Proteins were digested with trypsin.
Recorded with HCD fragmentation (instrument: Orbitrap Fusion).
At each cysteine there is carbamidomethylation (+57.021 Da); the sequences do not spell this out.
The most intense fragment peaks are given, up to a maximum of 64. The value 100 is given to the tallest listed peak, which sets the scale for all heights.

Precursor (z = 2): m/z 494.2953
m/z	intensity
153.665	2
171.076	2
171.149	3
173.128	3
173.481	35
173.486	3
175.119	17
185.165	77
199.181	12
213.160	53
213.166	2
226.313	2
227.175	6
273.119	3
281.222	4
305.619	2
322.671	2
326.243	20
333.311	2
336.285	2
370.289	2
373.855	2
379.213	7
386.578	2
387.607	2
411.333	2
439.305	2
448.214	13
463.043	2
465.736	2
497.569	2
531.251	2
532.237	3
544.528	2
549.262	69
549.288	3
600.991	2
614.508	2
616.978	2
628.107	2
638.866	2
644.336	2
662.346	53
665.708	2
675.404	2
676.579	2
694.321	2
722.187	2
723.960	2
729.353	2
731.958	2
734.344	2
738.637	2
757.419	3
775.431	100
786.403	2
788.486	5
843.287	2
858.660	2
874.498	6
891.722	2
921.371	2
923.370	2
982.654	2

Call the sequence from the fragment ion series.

Since the precursor at m/z 494.2953 has charge 2+, its neutral mass is 986.576 Da.

The y ions, taken from the C-terminus, build up from water plus a proton (19.018):
y1 175.119: +156.101 = R
y? 448.214: +273.095 = perhaps C(+57.02) + L/I, or S + W (order unknown)
y? 549.262: +101.048 = T
y? 662.346: +113.084 = L/I
y? 775.431: +113.085 = L/I
y? 874.498: +99.067 = V
Interval from the last y ion to the full peptide (MH+): 113.09 = L/I

b-ion series, N-terminus onward, starting at 1.007 (a proton):
b2 213.160: +212.153 = perhaps L/I + V (order unknown)
b3 326.243: +113.083 = L/I

Putting the steps together: LVLLT[273.095]R. This is not a full sequence. I and L are not distinguished.

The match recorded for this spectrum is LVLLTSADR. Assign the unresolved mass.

- SAD: calculated 273.096, observed 273.095
Calculated mass 986.576 Da; observed 986.576 Da.

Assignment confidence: secure
Fragment ions: 775.431 -> y7 | 185.165 -> a2 | 549.262 -> y5 | 662.346 -> y6 | 213.160 -> b2 | 326.243 -> b3 | 175.119 -> y1 | 448.214 -> y4 | 199.181 -> internal-LL-CO | 379.213 -> y7-H2O^2+ | 874.498 -> y8 | 227.175 -> internal-LL | 757.419 -> y7-H2O | 273.119 -> y2-NH3 | 532.237 -> y5-NH3 | 644.336 -> y6-H2O | 322.671 -> y6-H2O^2+ | 531.251 -> y5-H2O